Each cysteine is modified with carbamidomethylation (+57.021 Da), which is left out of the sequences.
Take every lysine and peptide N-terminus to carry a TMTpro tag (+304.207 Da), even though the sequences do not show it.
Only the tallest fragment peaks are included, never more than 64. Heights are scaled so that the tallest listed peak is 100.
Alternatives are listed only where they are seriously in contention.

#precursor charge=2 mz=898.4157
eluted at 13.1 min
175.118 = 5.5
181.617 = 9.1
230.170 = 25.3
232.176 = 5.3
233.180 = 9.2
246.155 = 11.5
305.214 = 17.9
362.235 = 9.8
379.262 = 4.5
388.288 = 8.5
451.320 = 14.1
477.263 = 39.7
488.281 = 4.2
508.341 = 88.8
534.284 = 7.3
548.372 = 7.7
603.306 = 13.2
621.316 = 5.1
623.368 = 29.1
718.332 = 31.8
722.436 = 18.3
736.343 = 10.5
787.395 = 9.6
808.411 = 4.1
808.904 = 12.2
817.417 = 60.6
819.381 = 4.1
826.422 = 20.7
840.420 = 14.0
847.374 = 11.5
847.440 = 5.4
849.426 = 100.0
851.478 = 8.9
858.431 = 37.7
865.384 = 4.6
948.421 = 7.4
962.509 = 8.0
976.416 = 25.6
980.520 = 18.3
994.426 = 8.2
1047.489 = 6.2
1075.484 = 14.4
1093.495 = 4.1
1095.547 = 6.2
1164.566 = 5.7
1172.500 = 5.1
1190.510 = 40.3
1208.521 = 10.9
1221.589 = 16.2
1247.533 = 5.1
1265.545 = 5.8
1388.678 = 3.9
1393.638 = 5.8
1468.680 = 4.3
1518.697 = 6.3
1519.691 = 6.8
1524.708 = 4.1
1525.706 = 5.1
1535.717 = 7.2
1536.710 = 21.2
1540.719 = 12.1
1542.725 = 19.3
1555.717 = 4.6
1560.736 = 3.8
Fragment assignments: [(451.320, "y1 +K"), (508.341, "y2 +G"), (623.368, "y3 +D"), (722.436, "y4 +V"), (851.478, "y5 +E"), (980.520, "y6 +E"), (1095.547, "y7 +D"), (362.235, "b1 +G"), (477.263, "b2 +D"), (534.284, "b3 +G"), (962.509, "y6-H2O"), (1164.566, "y8-H3PO4"), (1221.589, "y9-H3PO4"), (603.306, "b4-H3PO4"), (718.332, "b5-H3PO4"), (847.374, "b6-H3PO4"), (976.416, "b7-H3PO4"), (1075.484, "b8-H3PO4"), (1190.510, "b9-H3PO4"), (1247.533, "b10-H3PO4"), (849.426, "prec-H3PO4++"), (305.214, "whole tag")]
Proposed peptides:
1. GDGS(ph)DEEVDGK, probability 99%
Modified residues: phosphorylation on S4 | Mass error: -0.1 ppm | Share of listed intensity explained: 55% | Bonds covered: 10 of 10 | Neutral mass: 1794.817 Da | Order not fixed by the main ion series: none

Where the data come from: Sampled organism(s): Homo sapiens. Enzymatic digestion was performed using trypsin. Mass spectrometer Orbitrap Eclipse, fragmentation HCD.